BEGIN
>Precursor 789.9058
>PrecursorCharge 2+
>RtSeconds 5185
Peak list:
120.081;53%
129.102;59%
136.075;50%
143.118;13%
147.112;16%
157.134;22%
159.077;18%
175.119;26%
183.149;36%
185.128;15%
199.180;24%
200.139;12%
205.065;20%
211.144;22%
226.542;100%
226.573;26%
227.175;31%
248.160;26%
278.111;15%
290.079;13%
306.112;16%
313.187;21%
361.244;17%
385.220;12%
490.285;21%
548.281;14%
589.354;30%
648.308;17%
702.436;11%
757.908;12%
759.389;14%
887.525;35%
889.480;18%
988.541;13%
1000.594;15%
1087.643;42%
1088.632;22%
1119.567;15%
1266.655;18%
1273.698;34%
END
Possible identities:
1) TGM[+15.9949]GESLNAIVELTK	0.99
PTMs: oxidation on M3
Mass error: -0.0 ppm
Bonds covered: 11 of 14
Peak identities: 147.11 = y1, 248.16 = y2, 361.24 = y3, 490.29 = y4, 589.35 = y5, 702.44 = y6, 887.53 = y8, 1000.59 = y9, 1087.64 = y10, 1273.70 = y12, 159.08 = b2, 306.11 = b3, 129.10 = y1-H2O, 278.11 = a3, 757.91 = parent-CH4SO++

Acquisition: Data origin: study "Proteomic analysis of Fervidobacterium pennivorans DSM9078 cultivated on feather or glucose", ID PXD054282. The sample is from Fervidobacterium pennivorans DSM 9078. The sample was digested using trypsin. MS used: Orbitrap Exploris 480.